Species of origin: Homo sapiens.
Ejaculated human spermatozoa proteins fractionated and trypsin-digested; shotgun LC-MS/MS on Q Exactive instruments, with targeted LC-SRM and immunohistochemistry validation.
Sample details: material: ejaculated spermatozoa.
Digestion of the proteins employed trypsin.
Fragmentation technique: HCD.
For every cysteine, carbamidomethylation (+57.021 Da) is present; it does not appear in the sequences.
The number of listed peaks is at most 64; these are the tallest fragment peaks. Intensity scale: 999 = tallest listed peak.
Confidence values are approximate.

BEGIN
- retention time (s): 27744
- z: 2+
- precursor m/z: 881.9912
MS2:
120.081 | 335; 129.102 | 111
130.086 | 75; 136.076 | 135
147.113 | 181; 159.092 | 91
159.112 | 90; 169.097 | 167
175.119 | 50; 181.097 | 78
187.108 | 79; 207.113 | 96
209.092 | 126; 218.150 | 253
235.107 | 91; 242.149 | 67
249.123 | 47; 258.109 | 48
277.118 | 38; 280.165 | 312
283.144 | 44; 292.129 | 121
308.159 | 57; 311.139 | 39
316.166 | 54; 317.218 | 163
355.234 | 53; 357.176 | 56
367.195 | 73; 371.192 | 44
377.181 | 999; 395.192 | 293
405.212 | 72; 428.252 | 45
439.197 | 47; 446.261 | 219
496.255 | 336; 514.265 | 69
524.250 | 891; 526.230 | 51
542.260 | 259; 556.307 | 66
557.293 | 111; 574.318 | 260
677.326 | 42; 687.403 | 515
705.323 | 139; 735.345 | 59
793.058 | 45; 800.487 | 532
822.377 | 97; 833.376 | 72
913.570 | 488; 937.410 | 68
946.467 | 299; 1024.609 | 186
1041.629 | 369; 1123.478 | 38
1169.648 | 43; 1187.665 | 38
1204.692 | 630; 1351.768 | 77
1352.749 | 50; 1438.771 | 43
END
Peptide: QPVSFYQLLLQEVAK
Estimated confidence: confident
Mods: none
Error: +0.8 ppm
Cleavages seen: 11 of 14
Protein match: Fibronectin type III domain-containing protein 8 (FNDC8, Q8TC99)
Residues: 205-219
Taxon: Homo sapiens
Peak identities: y1 at 147.113, y2 at 218.150, y3 at 317.218, y4 at 446.261, y5 at 574.318, y6 at 687.403, y7 at 800.487, y8 at 913.570, y9 at 1041.629, y10 at 1204.692, y11 at 1351.768, y1-H2O at 129.102, y1-NH3 at 130.086, y4-H2O at 428.252, y5-H2O at 556.307, y5-NH3 at 557.293, y9-NH3 at 1024.609, y10-NH3 at 1187.665, b2-NH3 at 209.092, b3-NH3 at 308.159, b4-NH3 at 395.192, b5-NH3 at 542.260, b6-NH3 at 705.323, b7-NH3 at 833.376, b8-NH3 at 946.467, int VS-CO at 159.112, int VS-H2O at 169.097, int VS at 187.108, int SF-CO at 207.113, int SF at 235.107, int QL at 242.149, int QE at 258.109, int FY-CO at 283.144, int YQ at 292.129, int FY at 311.139, int QLL at 355.234, int QEV at 357.176, int LQE at 371.192, int YQL at 405.212, int FYQ at 439.197, int SFYQ at 526.230, immonium F at 120.081, immonium Y at 136.076